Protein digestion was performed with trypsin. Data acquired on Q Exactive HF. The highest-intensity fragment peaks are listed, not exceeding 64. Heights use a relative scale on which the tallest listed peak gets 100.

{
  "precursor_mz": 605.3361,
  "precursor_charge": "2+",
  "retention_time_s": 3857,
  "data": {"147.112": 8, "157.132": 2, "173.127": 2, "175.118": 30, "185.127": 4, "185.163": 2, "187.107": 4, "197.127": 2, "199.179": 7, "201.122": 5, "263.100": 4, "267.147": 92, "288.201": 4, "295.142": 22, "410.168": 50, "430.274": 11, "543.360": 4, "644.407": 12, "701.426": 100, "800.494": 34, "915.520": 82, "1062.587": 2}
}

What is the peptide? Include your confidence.
FFDVGTLAAIR
Estimated probability: 99%
Runners-up: none in contention

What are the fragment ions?
- y7, 701.426
- a2, 267.147
- y9, 915.520
- b3, 410.168
- y8, 800.494
- y1, 175.118
- b2, 295.142
- y6, 644.407
- y4, 430.274
- internal FD, 263.100
- y5, 543.360
- internal LA, 185.127
- y2, 288.201
- y10, 1062.587
- internal LA-28, 157.132

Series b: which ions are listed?
b2 and b3.